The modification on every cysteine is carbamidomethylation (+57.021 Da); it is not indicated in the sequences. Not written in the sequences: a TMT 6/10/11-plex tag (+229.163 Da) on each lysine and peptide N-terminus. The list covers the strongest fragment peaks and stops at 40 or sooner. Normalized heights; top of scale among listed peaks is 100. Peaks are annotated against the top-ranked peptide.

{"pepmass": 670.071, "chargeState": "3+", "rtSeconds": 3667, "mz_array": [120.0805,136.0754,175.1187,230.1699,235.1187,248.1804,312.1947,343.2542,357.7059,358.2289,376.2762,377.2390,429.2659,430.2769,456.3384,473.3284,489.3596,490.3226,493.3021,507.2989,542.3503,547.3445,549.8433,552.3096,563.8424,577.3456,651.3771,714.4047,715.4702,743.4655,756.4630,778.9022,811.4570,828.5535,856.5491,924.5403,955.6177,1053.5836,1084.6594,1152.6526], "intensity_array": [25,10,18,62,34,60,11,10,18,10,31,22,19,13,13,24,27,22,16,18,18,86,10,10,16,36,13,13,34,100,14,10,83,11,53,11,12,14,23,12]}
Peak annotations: y1 = 175.12, y4 = 430.28, y5 = 577.35, y6 = 714.40, y6(2+) = 357.71, y7 = 811.46, y8 = 924.54, y9 = 1053.58, y10 = 1152.65, b1 = 377.24, b2 = 490.32, b3 = 547.34, b5 = 743.47, b6 = 856.55, b7 = 955.62, b8 = 1084.66, a5 = 715.47, a6 = 828.55, int(PH) = 235.12, Imm-F = 120.08, cleaved tag = 230.17
Assignment: FLGPVIVEIPHFAALR
Confidence in the match: very strong
Formula: C95[13C]4H155N22[15N]O21
Theoretical neutral mass: 2007.1872 Da
Bonds covered: 12 of 15
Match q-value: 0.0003

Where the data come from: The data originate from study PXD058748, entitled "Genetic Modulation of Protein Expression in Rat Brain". Biological source: Rattus norvegicus. Conditions of this sample: material: whole brain. Digestion: trypsin. Spectra were recorded on Orbitrap Fusion using HCD fragmentation.